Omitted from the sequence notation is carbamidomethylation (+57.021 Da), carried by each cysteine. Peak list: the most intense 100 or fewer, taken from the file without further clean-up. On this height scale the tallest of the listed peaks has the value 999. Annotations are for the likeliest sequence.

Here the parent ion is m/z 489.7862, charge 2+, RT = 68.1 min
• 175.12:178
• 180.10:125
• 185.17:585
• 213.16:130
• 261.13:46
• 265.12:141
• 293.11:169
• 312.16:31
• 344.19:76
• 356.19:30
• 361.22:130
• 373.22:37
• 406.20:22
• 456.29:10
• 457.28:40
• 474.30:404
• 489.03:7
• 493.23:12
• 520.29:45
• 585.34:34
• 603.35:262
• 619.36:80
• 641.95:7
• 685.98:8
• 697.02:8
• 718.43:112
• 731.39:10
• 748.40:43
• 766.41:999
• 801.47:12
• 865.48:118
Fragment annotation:
| m/z | ion |
|---|---|
| 766.41 | y6 |
| 185.17 | a2 |
| 474.30 | y4 |
| 603.35 | y5 |
| 175.12 | y1 |
| 293.11 | YE internal |
| 265.12 | YE-CO internal |
| 213.16 | b2 |
| 361.22 | y3 |
| 865.48 | y7 |
| 344.19 | y3-NH3 |
| 748.40 | y6-H2O |
| 457.28 | y4-NH3 |
| 585.34 | y5-H2O |
| 406.20 | YEI internal |
| 493.23 | YEIS internal |
| 456.29 | y4-H2O |
Putative peptide: LVYEISVR (0.99)
Modified residues: none; Molecular formula: C45H75N11O13; Share of listed intensity explained: 86%; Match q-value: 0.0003; Measured neutral mass: 977.558 Da; Stretches of unproven order: S6-V7

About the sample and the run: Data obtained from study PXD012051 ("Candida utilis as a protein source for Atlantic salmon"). Sampled organism(s): Salmo salar. Conditions of this sample: material: blood plasma. The proteins underwent trypsin digestion. Spectra were acquired on Q Exactive.